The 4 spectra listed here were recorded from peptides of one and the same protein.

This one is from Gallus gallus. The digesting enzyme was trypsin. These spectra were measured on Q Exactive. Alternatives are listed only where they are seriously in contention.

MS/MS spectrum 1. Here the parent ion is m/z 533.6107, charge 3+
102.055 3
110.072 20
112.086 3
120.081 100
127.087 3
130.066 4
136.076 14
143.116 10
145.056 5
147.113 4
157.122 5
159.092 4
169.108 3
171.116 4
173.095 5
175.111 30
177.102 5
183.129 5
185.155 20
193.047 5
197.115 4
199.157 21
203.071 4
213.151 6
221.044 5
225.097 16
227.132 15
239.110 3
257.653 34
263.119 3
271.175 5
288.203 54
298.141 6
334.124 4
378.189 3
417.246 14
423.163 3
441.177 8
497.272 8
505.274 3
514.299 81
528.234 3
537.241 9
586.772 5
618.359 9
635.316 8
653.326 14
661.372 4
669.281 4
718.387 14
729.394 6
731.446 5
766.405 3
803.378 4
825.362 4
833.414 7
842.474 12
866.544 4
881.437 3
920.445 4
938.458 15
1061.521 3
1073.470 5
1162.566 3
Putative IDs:
* IVSHTDIDGFPELR - 99%
Ions assigned:
102.055 3 imm. E
110.072 20 imm. H
112.086 3 imm. R-NH3
120.081 100 imm. F
127.087 3 unassigned
130.066 4 unassigned
136.076 14 unassigned
143.116 10 unassigned
145.056 5 unassigned
147.113 4 unassigned
157.122 5 unassigned
159.092 4 unassigned
169.108 3 unassigned
171.116 4 unassigned
173.095 5 unassigned
175.111 30 unassigned
177.102 5 unassigned
183.129 5 unassigned
185.155 20 unassigned
193.047 5 unassigned
197.115 4 unassigned
199.157 21 unassigned
203.071 4 unassigned
213.151 6 unassigned
221.044 5 unassigned
225.097 16 internal-SH
227.132 15 unassigned
239.110 3 unassigned
257.653 34 y4++
263.119 3 unassigned
271.175 5 y2-NH3
288.203 54 y2
298.141 6 unassigned
334.124 4 unassigned
378.189 3 unassigned
417.246 14 y3
423.163 3 unassigned
441.177 8 unassigned
497.272 8 y4-NH3
505.274 3 unassigned
514.299 81 y4
528.234 3 unassigned
537.241 9 unassigned
586.772 5 unassigned
618.359 9 unassigned
635.316 8 b6-H2O
653.326 14 b6
661.372 4 y5
669.281 4 unassigned
718.387 14 y6
729.394 6 unassigned
731.446 5 unassigned
766.405 3 b7
803.378 4 unassigned
825.362 4 unassigned
833.414 7 y7
842.474 12 unassigned
866.544 4 unassigned
881.437 3 b8
920.445 4 b9-H2O
938.458 15 b9
1061.521 3 y9
1073.470 5 unassigned
1162.566 3 y10

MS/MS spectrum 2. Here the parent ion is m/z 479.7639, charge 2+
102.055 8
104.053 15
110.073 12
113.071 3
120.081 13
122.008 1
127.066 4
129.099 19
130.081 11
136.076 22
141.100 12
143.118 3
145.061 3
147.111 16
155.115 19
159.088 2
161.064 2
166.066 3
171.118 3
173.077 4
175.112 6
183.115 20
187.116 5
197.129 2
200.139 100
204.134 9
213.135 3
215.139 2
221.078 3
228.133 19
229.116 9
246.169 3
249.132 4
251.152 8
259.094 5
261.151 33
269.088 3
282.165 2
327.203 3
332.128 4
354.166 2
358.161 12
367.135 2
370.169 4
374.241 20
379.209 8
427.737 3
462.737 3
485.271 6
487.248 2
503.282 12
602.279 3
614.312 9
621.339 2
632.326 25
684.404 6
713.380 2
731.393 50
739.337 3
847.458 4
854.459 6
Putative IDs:
* NIVEELGGK - 99%
Ions assigned:
102.055 8 imm. E
104.053 15 unassigned
110.073 12 unassigned
113.071 3 unassigned
120.081 13 unassigned
122.008 1 unassigned
127.066 4 unassigned
129.099 19 unassigned
130.081 11 unassigned
136.076 22 unassigned
141.100 12 unassigned
143.118 3 unassigned
145.061 3 unassigned
147.111 16 y1
155.115 19 unassigned
159.088 2 unassigned
161.064 2 unassigned
166.066 3 unassigned
171.118 3 unassigned
173.077 4 unassigned
175.112 6 unassigned
183.115 20 unassigned
187.116 5 unassigned
197.129 2 unassigned
200.139 100 a2
204.134 9 y2
213.135 3 unassigned
215.139 2 unassigned
221.078 3 unassigned
228.133 19 b2
229.116 9 internal-VE
246.169 3 unassigned
249.132 4 unassigned
251.152 8 unassigned
259.094 5 internal-EE
261.151 33 unassigned
269.088 3 unassigned
282.165 2 unassigned
327.203 3 b3
332.128 4 unassigned
354.166 2 unassigned
358.161 12 internal-VEE
367.135 2 unassigned
370.169 4 unassigned
374.241 20 y4
379.209 8 unassigned
427.737 3 unassigned
462.737 3 unassigned
485.271 6 y5-H2O
487.248 2 unassigned
503.282 12 y5
602.279 3 unassigned
614.312 9 y6-H2O
621.339 2 unassigned
632.326 25 y6
684.404 6 unassigned
713.380 2 y7-H2O
731.393 50 y7
739.337 3 unassigned
847.458 4 unassigned
854.459 6 unassigned

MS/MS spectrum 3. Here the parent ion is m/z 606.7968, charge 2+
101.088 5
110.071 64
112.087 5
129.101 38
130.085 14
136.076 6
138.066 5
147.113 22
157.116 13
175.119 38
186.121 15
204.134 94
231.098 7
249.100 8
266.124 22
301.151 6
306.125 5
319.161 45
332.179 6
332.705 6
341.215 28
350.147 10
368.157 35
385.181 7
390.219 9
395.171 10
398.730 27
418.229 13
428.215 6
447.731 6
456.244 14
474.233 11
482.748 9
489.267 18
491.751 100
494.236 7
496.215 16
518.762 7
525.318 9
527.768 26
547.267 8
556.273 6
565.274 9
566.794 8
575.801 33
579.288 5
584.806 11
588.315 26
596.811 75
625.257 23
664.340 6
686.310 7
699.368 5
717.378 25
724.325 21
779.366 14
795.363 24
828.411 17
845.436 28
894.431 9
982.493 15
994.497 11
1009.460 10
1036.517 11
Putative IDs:
* TEHQEVAVDGK - 99%
Ions assigned:
101.088 5 unassigned
110.071 64 imm. H
112.087 5 unassigned
129.101 38 y1-H2O
130.085 14 y1-NH3
136.076 6 unassigned
138.066 5 unassigned
147.113 22 y1
157.116 13 unassigned
175.119 38 unassigned
186.121 15 unassigned
204.134 94 y2
231.098 7 b2
249.100 8 unassigned
266.124 22 internal-HQ
301.151 6 y3-H2O
306.125 5 unassigned
319.161 45 y3
332.179 6 unassigned
332.705 6 unassigned
341.215 28 unassigned
350.147 10 b3-H2O
368.157 35 b3
385.181 7 unassigned
390.219 9 unassigned
395.171 10 internal-EHQ
398.730 27 unassigned
418.229 13 y4
428.215 6 internal-QEVA
447.731 6 unassigned
456.244 14 unassigned
474.233 11 unassigned
482.748 9 y9-H2O++
489.267 18 y5
491.751 100 y9++
494.236 7 internal-HQEV
496.215 16 b4
518.762 7 unassigned
525.318 9 unassigned
527.768 26 unassigned
547.267 8 y10-H2O++
556.273 6 y10++
565.274 9 unassigned
566.794 8 unassigned
575.801 33 unassigned
579.288 5 unassigned
584.806 11 unassigned
588.315 26 unassigned
596.811 75 unassigned
625.257 23 b5
664.340 6 unassigned
686.310 7 unassigned
699.368 5 y7-H2O
717.378 25 y7
724.325 21 b6
779.366 14 unassigned
795.363 24 b7
828.411 17 y8-NH3
845.436 28 y8
894.431 9 b8
982.493 15 y9
994.497 11 unassigned
1009.460 10 b9
1036.517 11 unassigned

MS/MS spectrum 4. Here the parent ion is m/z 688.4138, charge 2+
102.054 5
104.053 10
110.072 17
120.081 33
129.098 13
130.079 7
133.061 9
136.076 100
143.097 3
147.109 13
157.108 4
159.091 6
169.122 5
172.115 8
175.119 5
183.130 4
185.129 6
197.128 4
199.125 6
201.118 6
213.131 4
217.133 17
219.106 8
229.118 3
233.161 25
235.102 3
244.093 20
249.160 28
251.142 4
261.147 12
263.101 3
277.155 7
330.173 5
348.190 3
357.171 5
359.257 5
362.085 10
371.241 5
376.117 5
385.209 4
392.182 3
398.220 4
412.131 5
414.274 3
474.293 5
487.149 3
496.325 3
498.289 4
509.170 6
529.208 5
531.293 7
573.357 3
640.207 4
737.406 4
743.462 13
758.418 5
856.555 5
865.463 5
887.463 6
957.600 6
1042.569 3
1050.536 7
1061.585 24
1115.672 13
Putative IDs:
* IFSATLGLVDIVK - 99%
Ions assigned:
102.054 5 unassigned
104.053 10 unassigned
110.072 17 unassigned
120.081 33 imm. F
129.098 13 unassigned
130.079 7 unassigned
133.061 9 unassigned
136.076 100 unassigned
143.097 3 unassigned
147.109 13 unassigned
157.108 4 unassigned
159.091 6 unassigned
169.122 5 unassigned
172.115 8 unassigned
175.119 5 unassigned
183.130 4 unassigned
185.129 6 unassigned
197.128 4 unassigned
199.125 6 unassigned
201.118 6 unassigned
213.131 4 unassigned
217.133 17 unassigned
219.106 8 unassigned
229.118 3 unassigned
233.161 25 a2
235.102 3 unassigned
244.093 20 unassigned
249.160 28 unassigned
251.142 4 unassigned
261.147 12 unassigned
263.101 3 unassigned
277.155 7 unassigned
330.173 5 unassigned
348.190 3 b3
357.171 5 unassigned
359.257 5 unassigned
362.085 10 unassigned
371.241 5 unassigned
376.117 5 unassigned
385.209 4 unassigned
392.182 3 unassigned
398.220 4 unassigned
412.131 5 unassigned
414.274 3 unassigned
474.293 5 y4
487.149 3 unassigned
496.325 3 unassigned
498.289 4 unassigned
509.170 6 unassigned
529.208 5 unassigned
531.293 7 unassigned
573.357 3 y5
640.207 4 unassigned
737.406 4 unassigned
743.462 13 y7
758.418 5 unassigned
856.555 5 y8
865.463 5 unassigned
887.463 6 unassigned
957.600 6 y9
1042.569 3 unassigned
1050.536 7 unassigned
1061.585 24 unassigned
1115.672 13 y11

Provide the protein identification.
Poly [ADP-ribose] polymerase 1 (PARP1, P26446).

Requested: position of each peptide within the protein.
IVSHTDIDGFPELR (63-76), NIVEELGGK (407-415), TEHQEVAVDGK (484-494), IFSATLGLVDIVK (549-561).

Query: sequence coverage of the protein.
Covered: 47 of 1011 residues = 5%.